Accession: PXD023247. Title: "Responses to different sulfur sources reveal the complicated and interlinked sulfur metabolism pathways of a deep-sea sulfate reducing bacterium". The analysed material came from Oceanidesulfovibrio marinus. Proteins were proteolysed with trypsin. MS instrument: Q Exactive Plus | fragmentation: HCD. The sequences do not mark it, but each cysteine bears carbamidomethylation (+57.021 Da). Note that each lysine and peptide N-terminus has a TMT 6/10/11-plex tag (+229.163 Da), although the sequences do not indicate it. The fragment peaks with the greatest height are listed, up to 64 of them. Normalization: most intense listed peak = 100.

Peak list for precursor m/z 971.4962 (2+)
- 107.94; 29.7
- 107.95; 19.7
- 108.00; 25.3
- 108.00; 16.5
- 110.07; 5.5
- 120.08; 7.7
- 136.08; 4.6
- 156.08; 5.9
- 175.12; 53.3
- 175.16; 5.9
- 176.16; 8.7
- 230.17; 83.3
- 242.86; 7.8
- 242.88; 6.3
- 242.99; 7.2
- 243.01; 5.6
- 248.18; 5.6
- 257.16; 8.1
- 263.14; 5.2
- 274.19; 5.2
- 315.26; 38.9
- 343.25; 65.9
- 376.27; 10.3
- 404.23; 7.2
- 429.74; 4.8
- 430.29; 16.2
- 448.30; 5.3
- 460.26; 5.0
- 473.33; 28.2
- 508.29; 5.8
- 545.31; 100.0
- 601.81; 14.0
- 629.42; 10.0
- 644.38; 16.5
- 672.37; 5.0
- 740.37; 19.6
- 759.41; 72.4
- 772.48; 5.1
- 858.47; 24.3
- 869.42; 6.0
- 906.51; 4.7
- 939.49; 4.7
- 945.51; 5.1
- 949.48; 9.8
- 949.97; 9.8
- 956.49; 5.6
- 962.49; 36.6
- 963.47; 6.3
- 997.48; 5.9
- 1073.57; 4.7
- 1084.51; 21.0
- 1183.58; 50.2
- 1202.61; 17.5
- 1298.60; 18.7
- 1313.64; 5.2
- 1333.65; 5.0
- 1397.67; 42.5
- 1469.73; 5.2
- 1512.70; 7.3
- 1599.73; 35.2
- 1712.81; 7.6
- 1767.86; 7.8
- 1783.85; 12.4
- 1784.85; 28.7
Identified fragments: 120.08 = immonium F, 175.12 = y1+, 230.17 = tag ion, 257.16 = y2-NH3+, 274.19 = y2+, 315.26 = a1+, 343.25 = b1+, 404.23 = y3-NH3+, 430.29 = b2+, 508.29 = y4+, 545.31 = b3+, 644.38 = b4+, 740.37 = y6+, 759.41 = b5+, 858.47 = b6+, 869.42 = y7+, 945.51 = b7+, 962.49 = p-H2O++, 997.48 = y8+, 1073.57 = b8+, 1084.51 = y9+, 1183.58 = y10+, 1202.61 = b9+, 1298.60 = y11+, 1333.65 = b10+, 1397.67 = y12+, 1512.70 = y13+, 1599.73 = y14+, 1767.86 = b14+
Candidates, best first:
1) ISDVDVSQEMTSFVR	0.99
Modifications: only the fixed ones
Formula: C80[13C]4H137N20[15N]O29S
Share of listed intensity explained: 69%
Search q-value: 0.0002
Source protein: Flagellin (DQK91_13345, A0A6P1ZGJ6)
Protein positions: 254-268
Order taken from the database: S12-F13